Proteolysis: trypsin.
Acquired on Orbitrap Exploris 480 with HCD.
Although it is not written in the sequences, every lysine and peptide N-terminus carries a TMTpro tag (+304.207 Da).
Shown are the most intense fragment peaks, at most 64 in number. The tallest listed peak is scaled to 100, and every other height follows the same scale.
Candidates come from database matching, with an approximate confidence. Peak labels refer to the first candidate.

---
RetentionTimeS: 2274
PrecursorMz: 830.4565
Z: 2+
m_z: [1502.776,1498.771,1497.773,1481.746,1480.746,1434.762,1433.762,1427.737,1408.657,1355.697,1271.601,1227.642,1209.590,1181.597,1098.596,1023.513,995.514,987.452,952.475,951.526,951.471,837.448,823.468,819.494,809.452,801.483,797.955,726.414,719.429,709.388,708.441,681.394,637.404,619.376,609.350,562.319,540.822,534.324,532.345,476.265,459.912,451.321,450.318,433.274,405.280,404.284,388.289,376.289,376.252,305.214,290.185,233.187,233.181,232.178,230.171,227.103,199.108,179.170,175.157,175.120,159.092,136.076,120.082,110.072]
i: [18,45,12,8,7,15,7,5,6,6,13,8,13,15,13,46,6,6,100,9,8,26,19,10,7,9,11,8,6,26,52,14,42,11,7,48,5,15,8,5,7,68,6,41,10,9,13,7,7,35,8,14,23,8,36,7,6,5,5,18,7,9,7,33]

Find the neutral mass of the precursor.
1658.898 Da, which is the difference m/z − 1.00728 multiplied by 2.

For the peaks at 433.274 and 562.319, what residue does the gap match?
The spacing of 129.045 matches glutamate (E), whose residue mass is 129.043.

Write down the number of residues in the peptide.
The peptide has 8 residues.

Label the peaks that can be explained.
m/z 451.321: y1
m/z 637.404: y2
m/z 708.441: y3
m/z 823.468: y4
m/z 951.526: y5
m/z 476.265: y5^2
m/z 1098.596: y6
m/z 1227.642: y7
m/z 433.274: b1
m/z 562.319: b2
m/z 709.388: b3
m/z 837.448: b4
m/z 952.475: b5
m/z 1023.513: b6
m/z 1209.590: b7
m/z 405.280: a1
m/z 534.324: a2
m/z 681.394: a3
m/z 809.452: a4
m/z 995.514: a6
m/z 1181.597: a7
m/z 120.082: immonium F
m/z 159.092: immonium W
m/z 305.214: whole tag

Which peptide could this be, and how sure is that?
QEFQDAWK 99%

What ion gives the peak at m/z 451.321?
m/z 451.321 represents y1, namely the last residue (K), charge 1+.